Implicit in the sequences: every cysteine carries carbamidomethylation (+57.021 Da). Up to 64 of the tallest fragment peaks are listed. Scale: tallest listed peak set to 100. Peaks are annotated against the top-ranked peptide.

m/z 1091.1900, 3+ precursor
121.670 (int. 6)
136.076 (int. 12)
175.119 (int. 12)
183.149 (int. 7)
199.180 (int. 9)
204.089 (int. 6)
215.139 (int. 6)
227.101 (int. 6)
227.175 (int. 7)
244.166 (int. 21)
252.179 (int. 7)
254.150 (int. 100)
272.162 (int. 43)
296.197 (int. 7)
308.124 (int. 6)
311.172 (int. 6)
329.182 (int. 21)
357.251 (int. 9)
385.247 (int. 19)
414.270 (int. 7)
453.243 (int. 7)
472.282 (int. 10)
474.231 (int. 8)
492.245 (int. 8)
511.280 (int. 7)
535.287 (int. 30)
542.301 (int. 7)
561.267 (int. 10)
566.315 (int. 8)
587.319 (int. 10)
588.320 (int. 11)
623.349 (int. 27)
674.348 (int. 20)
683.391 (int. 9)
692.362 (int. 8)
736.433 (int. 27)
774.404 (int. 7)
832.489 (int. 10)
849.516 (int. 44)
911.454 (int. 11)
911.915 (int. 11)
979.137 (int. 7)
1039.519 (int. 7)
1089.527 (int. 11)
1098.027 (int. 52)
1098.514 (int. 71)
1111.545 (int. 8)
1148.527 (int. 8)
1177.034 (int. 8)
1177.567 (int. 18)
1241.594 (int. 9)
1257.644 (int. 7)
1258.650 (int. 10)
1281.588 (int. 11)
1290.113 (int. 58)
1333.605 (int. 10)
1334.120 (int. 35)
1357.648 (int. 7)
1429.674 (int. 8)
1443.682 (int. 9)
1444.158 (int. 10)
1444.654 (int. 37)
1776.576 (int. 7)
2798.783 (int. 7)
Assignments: 175.119 = y1; 472.282 = y4; 774.404 = y7; 911.454 = y8; 1039.519 = y9; 1257.644 = y11; 1429.674 = y13; 1098.027 = y19^2+; 1148.527 = y20^2+; 1177.034 = y21^2+; 1241.594 = y22^2+; 1290.113 = y23^2+; 1333.605 = y24^2+; 272.162 = b3; 385.247 = b4; 692.362 = b7; 1443.682 = b27^2+; 1089.527 = y19-NH3^2+; 1281.588 = y23-NH3^2+; 254.150 = b3-H2O; 587.319 = b6-H2O; 674.348 = b7-H2O; 244.166 = a3; 357.251 = a4; 199.180 = int. LI-CO; 215.139 = int. TL; 227.101 = int. PE; 227.175 = int. LI; 308.124 = int. GYS; 311.172 = int. QSI-H2O; 329.182 = int. QSI; 136.076 = imm(Y); 588.320 = b6-H2O isotope; 1258.650 = y11 isotope
Peptide: GTLIGYSPEGTPLYNFMGDAFQHSSQSIPR with an M+1 precursor
Reliability: 0.50
Other contenders: GTLIGYSPEGTPLYN[Deamidated]FMGDAFQHSSQSIPR (confidence 0.40)
Source protein: Proton-coupled zinc antiporter SLC30A5 (SLC30A5, Q8TAD4)
Residues: 372-401
Organism: Homo sapiens
Measured neutral mass: 3270.548 Da (M+1 peak)

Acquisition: Derived from Homo sapiens. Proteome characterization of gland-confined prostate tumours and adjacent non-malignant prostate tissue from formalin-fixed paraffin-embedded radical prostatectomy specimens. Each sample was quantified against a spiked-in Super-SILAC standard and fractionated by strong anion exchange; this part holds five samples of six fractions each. Sample details: material: prostate tissue, formalin-fixed paraffin-embedded; method: Super-SILAC spike-in standard, SAX fractionation, Q Exactive; extract: whole cell protein extract, FASP digest. Proteolysis: trypsin. Precursors were fragmented using HCD.